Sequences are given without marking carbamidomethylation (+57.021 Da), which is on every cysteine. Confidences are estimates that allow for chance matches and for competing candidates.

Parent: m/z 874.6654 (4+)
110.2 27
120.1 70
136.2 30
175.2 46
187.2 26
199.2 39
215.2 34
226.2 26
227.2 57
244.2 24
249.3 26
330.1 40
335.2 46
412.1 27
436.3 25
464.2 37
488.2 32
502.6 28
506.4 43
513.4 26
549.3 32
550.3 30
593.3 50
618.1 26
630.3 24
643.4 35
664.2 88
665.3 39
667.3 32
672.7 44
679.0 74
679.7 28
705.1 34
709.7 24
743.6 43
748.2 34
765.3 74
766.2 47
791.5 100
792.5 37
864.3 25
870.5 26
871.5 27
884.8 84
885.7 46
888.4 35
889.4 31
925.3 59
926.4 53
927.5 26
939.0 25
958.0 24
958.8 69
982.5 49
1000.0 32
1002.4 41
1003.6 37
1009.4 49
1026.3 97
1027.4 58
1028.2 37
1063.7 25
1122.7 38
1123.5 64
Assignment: VAQHIADEQHVQPQWFTLDLLTCTAEECR (near certain)
Modifications: only the fixed ones; Formula: C151H231N43O49S2; Calculated mass: 3494.6347 Da; Mass error: -0.6 ppm; Share of listed intensity explained: 44%
What each peak is:
110.2  imm(H)
120.1  imm(F)
175.2  y1
335.2  y2
436.3  b4
464.2  y3
549.3  b5
593.3  y4
664.2  y5
665.3  y5 13C
679.0  b12++
765.3  y6
766.2  y6 13C
791.5  b14++ or y13++
864.3  b8
870.5  precursor-H2O++++
884.8  b15++
925.3  y7
958.0  y15++ or b16++
1026.3  y8
1027.4  y8 13C
1122.7  b19++

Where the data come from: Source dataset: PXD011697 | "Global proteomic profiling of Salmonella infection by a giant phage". Taxonomy: Salmonella phage SPN3US. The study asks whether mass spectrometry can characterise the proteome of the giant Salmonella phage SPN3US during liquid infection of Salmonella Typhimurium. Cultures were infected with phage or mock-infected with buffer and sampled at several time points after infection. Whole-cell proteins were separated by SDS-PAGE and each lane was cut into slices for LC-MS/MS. Sample conditions: material: cells; medium: M9CA medium with glucose. Cleavage enzyme: trypsin. Mass spectrometer: Orbitrap Fusion Lumos. Low-resolution MS/MS; allow 0.5 m/z on fragment masses.